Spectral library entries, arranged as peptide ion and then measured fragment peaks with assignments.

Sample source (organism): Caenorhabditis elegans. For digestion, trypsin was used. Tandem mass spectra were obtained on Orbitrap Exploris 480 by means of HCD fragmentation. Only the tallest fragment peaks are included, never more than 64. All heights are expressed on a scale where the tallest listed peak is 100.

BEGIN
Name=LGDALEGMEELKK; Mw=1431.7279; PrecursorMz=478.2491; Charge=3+
mass	INTENSITY [%]	Ion
120.080	87
129.102	100	y1-H2O
130.065	29
130.086	21	y1-NH3
136.075	33
143.117	29	a2
146.060	9
147.112	28	y1
157.133	22
159.076	13
159.091	67
169.133	20
171.113	29	b2
173.127	14
175.118	25
185.128	12
187.069	16
187.143	21
188.069	95
197.128	25
199.180	20
201.122	10
204.134	29
205.096	23
212.104	11
215.138	11
232.074	17
242.185	11
244.090	40	internal GDA
275.207	17	y2
284.194	9
286.139	11	b3
288.202	16
289.160	10
298.648	10
308.150	10
311.173	10
317.217	27
329.179	11	a4
357.176	15	b4
379.143	29
440.279	55
442.266	11
458.226	9
469.257	33
473.235	12	y8-H2O(2+)
480.277	15
517.329	10	y4
538.787	13	y9(2+)
576.832	12
600.332	18
604.859	12
627.345	18
644.394	10
646.376	13	y5
660.314	13
660.833	14
726.415	12
771.484	21
834.436	74	y7
866.407	15
945.472	9	y8-H2O
963.473	61	y8
1076.567	12	y9
END
Estimated confidence: firm, 99%

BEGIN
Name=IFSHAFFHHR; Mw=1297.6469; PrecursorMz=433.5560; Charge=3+
mass	INTENSITY [%]	Ion
120.080	100	imm(F)
129.101	12
136.075	5
141.102	3
147.112	5
157.133	48
157.149	3
169.097	3
175.118	12	y1
183.148	21
185.127	29
199.179	4
207.111	5
209.102	4
211.142	12
217.096	4
223.107	4
225.096	11
226.118	3
233.164	9	a2
235.107	4
251.102	4
261.155	4	b2
267.111	4
267.148	42
269.631	4
286.136	3
287.151	49
295.144	6
296.134	4	internal SHA
312.177	6	y2
319.159	26
360.683	3
364.186	4
369.199	9
377.712	59
405.208	8
427.196	3
443.202	3	internal FSHA
445.204	4
449.231	4	y3
476.240	23	y7(2+)
519.751	9	y8(2+)
527.257	4
536.237	5
544.281	36
573.296	54
593.285	7	y9(2+)
595.310	10
596.301	7	y4
603.307	6
631.340	3
640.350	3
641.312	5
654.323	3
657.366	38
682.337	58
718.345	10
735.368	9
743.372	13	y5
753.372	31
754.402	19
814.403	17	y6
815.417	6
END
Estimated confidence: firm, 99%

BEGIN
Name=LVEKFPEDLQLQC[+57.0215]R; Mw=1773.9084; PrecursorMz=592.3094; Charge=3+
mass	INTENSITY [%]	Ion
120.080	25	imm(F)
129.102	55
153.954	13
175.118	33	y1
185.164	84	a2
199.180	30
213.159	37	b2
216.095	18
227.174	13
240.133	20	internal EK-H2O
258.144	19	internal EK
276.167	35
373.206	37
405.213	34	internal EKF
463.206	40	y3
470.297	14	b4
519.250	41
561.487	15
576.287	100	y4
579.785	25	y9(2+)
615.305	18
617.362	19	b5
650.289	36
653.310	20	y10(2+)
687.332	31
704.349	56	y5
776.396	18
820.399	46
821.386	21
824.465	16
933.457	16
958.498	22
1141.520	15	y9-NH3
1153.728	15
1158.554	36	y9
1159.561	42	y9 13C
1179.613	18
END
Estimated confidence: firm, 99%

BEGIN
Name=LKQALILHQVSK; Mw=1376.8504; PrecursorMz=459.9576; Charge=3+
mass	INTENSITY [%]	Ion
120.080	5
129.102	100	y1-H2O
130.086	8	y1-NH3
141.696	3
147.112	12	y1
155.081	4
157.131	3
159.112	30
169.096	5
172.108	5
173.128	9
175.118	9
183.076	3
185.128	6
187.107	9
200.083	4
200.103	4
201.124	4
215.102	6
227.174	4
234.143	7	y2
236.987	3
242.186	6	b2
246.180	4
257.601	3
266.125	5
275.170	3
286.145	6
299.669	6	y5(2+)
313.187	4	internal QAL
345.225	8
365.191	3	internal HQV
370.242	3	b3
381.250	3
388.251	3
408.258	3
412.752	4	y7(2+)
416.588	7
422.261	7	y11(3+)
428.748	8
455.246	3
491.250	3
504.809	6	y9(2+)
531.325	4
554.359	4	b5
559.838	15	y10-H2O(2+)
560.331	22	y10-NH3(2+)
568.839	7	y10(2+)
569.328	4
591.345	3
598.327	17	y5
604.338	4
632.882	4	y11(2+)
667.437	3	b6
691.356	8
705.394	8
711.413	19	y6
717.415	5
732.377	14
805.396	3
820.416	9
824.499	5	y7
904.537	4
937.575	7	y8
END
Estimated confidence: firm, 99%